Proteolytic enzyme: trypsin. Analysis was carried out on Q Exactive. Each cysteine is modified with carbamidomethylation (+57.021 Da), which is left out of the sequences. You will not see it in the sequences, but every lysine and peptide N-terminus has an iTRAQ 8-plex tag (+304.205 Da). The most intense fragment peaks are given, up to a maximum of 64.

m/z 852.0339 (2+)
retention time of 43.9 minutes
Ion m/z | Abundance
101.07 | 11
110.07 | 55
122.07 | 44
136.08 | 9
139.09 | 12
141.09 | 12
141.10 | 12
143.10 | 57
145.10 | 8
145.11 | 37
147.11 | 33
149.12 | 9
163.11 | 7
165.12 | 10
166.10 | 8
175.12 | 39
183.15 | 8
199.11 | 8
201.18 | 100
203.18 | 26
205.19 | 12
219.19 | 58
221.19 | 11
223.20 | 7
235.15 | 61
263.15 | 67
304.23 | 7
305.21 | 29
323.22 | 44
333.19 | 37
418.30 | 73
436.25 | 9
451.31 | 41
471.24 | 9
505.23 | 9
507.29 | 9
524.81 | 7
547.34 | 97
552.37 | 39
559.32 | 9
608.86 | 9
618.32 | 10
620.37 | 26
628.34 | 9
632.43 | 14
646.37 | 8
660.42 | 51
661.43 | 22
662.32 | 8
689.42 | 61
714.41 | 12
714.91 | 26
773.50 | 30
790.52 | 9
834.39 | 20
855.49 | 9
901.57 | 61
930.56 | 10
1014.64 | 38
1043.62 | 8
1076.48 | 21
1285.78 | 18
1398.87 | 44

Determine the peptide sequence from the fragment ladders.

Since the precursor at m/z 852.0339 has charge 2+, its neutral mass is 1702.053 Da.

Series: y; read from: C-terminus; start: water plus a proton (19.018):
y1 451.31: +432.29 = K(+304.21)
y2 552.37: +101.06 = T
y3 689.42: +137.05 = H
y5 930.56: +241.14 = possibly L/I + Q
y 1285.78: +355.22 = unidentified residues
Step from the last y ion to MH+: 417.28 = L/I with the terminal +304.21

From a start of one proton (1.007), the b ions read from the N-terminal end:
b1 418.30: +417.29 = L/I with the terminal +304.21
b2 547.34: +129.04 = E
b3 660.42: +113.08 = L/I
b4 773.50: +113.08 = L/I
b5 901.57: +128.07 = Q
b6 1014.64: +113.07 = L/I
(MH+ - H2O) less the final b ion: 670.41 = unidentified residues

The sequence assigned to this spectrum is LEILQIHTK, and its computed mass is 1702.060 Da. Note that the steps do not separate L from I.

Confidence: 99%
Peak identities: 451.31 [y1 +K], 552.37 [y2 +T], 689.42 [y3 +H], 930.56 [y5 +QI], 1285.78 [y8 +EIL], 418.30 [b1 +L], 547.34 [b2 +E], 660.42 [b3 +I], 773.50 [b4 +L], 901.57 [b5 +Q], 1014.64 [b6 +I], 632.43 [a3], 101.07 [immonium Q], 110.07 [immonium H], 305.21 [cleaved tag]